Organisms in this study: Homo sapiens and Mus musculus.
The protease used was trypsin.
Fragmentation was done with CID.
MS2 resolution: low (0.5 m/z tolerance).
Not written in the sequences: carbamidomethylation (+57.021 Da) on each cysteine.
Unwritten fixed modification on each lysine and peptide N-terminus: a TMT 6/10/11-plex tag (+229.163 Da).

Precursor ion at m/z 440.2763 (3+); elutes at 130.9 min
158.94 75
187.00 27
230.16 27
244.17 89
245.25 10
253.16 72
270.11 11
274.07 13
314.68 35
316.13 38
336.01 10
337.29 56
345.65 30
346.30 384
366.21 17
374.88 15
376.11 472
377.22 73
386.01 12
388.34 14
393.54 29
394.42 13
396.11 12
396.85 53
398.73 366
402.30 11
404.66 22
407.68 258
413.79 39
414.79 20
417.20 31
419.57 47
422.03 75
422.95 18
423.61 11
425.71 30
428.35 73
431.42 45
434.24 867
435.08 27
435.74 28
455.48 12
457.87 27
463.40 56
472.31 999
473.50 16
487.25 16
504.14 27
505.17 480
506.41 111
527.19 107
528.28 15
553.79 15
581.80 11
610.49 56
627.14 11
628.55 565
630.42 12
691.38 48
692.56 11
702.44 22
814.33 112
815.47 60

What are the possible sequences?
LALTWEK
Reliability: very likely, 95%

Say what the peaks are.
158.94 -> W immonium; 244.17 -> y2-H2O++; 253.16 -> y2++; 314.68 -> b4++; 346.30 -> y3++; 376.11 -> y1; 377.22 -> y1 isotope; 398.73 -> b5-H2O++; 407.68 -> b5++; 434.24 -> parent-H2O+++; 472.31 -> b6++; 505.17 -> y2; 527.19 -> b3; 528.28 -> b3 isotope; 691.38 -> y3; 692.56 -> y3 isotope; 814.33 -> b5; 815.47 -> b5 isotope

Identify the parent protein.
Rap guanine nucleotide exchange factor 4 (RAPGEF4, Q8WZA2, Homo sapiens), residues 878 to 884 (not unique: other genes encoding it, 1).

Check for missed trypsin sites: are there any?
Count: 0.

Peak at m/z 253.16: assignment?
At m/z 253.16: y2++, corresponding to the last 2 residues (EK), charge 2+.

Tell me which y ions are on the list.
y1, y2 and y3.